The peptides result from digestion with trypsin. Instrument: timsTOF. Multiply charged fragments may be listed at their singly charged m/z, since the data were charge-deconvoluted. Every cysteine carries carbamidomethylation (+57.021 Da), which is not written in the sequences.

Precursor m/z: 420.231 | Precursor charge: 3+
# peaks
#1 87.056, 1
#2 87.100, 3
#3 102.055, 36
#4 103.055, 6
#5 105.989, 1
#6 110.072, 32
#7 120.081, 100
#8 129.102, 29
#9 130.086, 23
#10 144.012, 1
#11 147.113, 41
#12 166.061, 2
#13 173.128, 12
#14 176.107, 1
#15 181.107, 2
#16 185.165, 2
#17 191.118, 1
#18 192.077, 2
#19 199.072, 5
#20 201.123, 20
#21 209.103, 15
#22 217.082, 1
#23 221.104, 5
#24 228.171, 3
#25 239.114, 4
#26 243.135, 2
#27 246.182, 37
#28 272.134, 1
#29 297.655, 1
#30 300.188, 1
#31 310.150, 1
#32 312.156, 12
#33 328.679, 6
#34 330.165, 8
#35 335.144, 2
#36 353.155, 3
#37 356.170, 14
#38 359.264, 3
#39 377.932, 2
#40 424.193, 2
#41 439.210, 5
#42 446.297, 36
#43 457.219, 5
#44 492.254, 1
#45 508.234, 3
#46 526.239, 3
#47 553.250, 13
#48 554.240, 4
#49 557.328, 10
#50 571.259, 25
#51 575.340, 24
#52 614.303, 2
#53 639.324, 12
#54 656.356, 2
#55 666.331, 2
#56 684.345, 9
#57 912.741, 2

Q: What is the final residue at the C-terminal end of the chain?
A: The residue is lysine (K).

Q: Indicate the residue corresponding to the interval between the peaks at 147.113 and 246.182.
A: The residue mass of valine (V) is 99.068, which matches the gap of 99.069.

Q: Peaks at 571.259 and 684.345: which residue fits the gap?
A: The gap amounts to 113.086; the matching residue is leucine or isoleucine (L/I) at residue mass 113.084.

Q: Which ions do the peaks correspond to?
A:
147.113	y1 +K
246.182	y2 +V
359.264	y3 +L
446.297	y4 +S
575.340	y5 +E
356.170	b3 +FAH
457.219	b4 +T
571.259	b5 +N
684.345	b6 +I
129.102	y1-18
130.086	y1-17
228.171	y2-18
557.328	y5-18
439.210	b4-18
553.250	b5-18
554.240	b5-17
666.331	b6-18
191.118	a2
173.128	SL-28 internal
181.107	AH-28 internal
199.072	ES-18 internal
201.123	SL internal
209.103	AH internal
217.082	ES internal
221.104	HT-18 internal
239.114	HT internal
243.135	IE internal
310.150	AHT internal
312.156	IES-18 internal
330.165	IES internal
335.144	HTN-18 internal
353.155	HTN internal
424.193	AHTN internal
87.056	immonium N
102.055	immonium E
110.072	immonium H
120.081	immonium F

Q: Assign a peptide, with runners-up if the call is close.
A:
1) FAHTNIESLVK, confident, 99%

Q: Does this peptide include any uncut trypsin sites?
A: No missed sites.

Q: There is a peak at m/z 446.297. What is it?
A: m/z 446.297 is identified as y4, representing the last 4 residues (SLVK), charge 1+.